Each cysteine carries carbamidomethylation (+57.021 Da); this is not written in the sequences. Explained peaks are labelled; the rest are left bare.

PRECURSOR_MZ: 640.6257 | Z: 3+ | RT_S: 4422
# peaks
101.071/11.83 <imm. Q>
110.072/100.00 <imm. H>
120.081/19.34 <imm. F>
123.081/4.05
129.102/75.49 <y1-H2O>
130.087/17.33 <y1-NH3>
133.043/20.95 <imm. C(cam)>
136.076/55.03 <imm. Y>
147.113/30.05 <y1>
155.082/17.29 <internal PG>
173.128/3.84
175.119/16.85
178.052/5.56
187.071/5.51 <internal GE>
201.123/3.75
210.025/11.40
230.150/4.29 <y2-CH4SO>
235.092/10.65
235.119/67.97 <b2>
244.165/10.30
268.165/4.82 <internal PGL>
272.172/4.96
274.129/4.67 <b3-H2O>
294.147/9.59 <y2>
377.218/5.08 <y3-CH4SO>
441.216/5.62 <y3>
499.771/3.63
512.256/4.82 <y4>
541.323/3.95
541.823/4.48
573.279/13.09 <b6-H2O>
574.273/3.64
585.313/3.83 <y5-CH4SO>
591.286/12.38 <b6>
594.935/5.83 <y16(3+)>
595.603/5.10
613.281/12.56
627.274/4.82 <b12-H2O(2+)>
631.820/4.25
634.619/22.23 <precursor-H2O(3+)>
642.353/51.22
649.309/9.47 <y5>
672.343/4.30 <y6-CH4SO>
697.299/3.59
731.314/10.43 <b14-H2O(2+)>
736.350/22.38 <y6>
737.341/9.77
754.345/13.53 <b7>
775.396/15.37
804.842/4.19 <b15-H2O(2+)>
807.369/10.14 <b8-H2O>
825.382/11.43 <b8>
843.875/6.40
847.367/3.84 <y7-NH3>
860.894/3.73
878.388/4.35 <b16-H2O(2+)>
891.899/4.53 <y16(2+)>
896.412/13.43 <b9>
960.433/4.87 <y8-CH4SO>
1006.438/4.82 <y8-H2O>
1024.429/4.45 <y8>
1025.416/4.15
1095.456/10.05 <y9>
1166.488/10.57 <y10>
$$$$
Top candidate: HPGLGEYAACQSHAFM[Oxidation]K
Reliability: almost certain
Chemical formula: C83H122N24O25S2
Calculated mass: 1918.8454 Da
Precursor error: +5.1 ppm
Stretches of unproven order: G3-E6, C10-Q11

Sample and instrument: Taxonomy: Homo sapiens. Experimental condition: strain: primary erythroid progenitor (CFU-E) cells; material: whole cell lysate; clinical group: healthy donor; treatment: unstimulated, growth factor deprived; method: label-free LC-MS/MS, Q Exactive. enzyme=trypsin. For these spectra the fragmentation method was HCD.